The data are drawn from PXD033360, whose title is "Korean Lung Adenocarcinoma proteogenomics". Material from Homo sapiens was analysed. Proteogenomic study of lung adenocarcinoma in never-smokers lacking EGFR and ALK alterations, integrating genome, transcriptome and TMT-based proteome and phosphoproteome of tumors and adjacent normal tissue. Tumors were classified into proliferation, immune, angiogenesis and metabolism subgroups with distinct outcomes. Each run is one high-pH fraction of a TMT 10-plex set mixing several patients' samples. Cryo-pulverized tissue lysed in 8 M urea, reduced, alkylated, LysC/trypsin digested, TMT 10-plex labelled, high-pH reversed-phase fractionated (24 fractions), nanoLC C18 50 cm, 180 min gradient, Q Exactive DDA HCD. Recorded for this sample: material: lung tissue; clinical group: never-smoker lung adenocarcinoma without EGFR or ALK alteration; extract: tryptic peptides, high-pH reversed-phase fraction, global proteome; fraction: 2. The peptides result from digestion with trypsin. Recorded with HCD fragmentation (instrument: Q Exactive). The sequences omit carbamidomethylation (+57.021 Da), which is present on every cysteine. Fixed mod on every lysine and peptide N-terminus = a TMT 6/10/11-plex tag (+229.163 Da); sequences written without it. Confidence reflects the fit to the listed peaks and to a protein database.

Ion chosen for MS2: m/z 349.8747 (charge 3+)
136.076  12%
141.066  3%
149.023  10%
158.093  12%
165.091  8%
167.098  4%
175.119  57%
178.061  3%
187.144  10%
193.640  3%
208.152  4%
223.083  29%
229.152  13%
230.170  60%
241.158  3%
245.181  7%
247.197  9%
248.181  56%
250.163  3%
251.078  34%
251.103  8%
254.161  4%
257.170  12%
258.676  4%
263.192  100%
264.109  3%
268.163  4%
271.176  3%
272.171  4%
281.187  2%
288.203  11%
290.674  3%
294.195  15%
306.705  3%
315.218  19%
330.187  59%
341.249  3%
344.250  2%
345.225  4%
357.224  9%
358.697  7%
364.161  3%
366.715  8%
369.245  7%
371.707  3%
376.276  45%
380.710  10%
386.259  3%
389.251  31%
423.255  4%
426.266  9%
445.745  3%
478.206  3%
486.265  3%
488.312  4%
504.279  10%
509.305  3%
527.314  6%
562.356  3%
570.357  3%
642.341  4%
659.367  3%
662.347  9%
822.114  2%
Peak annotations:
y(1): 175.119
y(2): 288.203
y(3): 389.251
y(4): 504.279
y(6): 662.347
b(1)^2: 193.640
b(4): 659.367
b(4)^2: 330.187
b(5)^2: 380.710
y(1)-NH3: 158.093
y(2)-NH3: 271.176
y(4)-H2O: 486.265
b(2)-NH3: 426.266
b(3)-NH3: 527.314
b(4)-NH3: 642.341
b(5)-H2O^2: 371.707
cleaved tag: 230.170
Peptide call: RGTDTLR - probable
Formula: C40[13C]4H79N14[15N]O14; Calculated monoisotopic mass: 1046.6035 Da; Matched intensity: 37%; Bond coverage: 5 of 6; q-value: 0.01; Precursor neutral mass: 1046.602 Da; Stretches of unproven order: G2-T3